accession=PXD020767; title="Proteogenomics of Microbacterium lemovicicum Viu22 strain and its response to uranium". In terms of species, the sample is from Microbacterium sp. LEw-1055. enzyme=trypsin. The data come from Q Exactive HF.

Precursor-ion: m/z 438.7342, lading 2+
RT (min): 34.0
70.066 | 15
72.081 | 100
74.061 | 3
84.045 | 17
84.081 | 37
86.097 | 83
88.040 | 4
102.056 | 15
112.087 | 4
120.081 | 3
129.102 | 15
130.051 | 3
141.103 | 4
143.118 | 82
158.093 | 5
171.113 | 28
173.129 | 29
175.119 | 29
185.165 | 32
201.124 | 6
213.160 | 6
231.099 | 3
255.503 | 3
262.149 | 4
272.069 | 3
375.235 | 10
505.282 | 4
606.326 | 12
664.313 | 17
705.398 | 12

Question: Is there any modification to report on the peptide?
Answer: Yes, modified as follows: carbamidomethylation on C4.

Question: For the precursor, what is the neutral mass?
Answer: 875.454 Da, obtained as 2 × (m/z − 1.00728).

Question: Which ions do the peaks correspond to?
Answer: 72.081 [immonium V], 84.045 [immonium E-H2O], 86.097 [immonium L/I], 102.056 [immonium E], 112.087 [immonium R-NH3], 158.093 [y1-NH3], 173.129 [internal-LS-CO], 175.119 [y1], 185.165 [a2], 201.124 [internal-LS], 213.160 [b2], 262.149 [y2], 375.235 [y3], 664.313 [y5]

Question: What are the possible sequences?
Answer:
#1 LVEC[Carbamidomethyl]LSR (confidence 0.90)

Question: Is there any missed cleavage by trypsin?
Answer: The peptide contains none.

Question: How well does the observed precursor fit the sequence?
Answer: The calculated value is m/z 438.7340, and the resulting error is +0.4 ppm.

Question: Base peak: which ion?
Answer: Assignment for m/z 72.081: immonium V, i.e. the immonium ion of valine.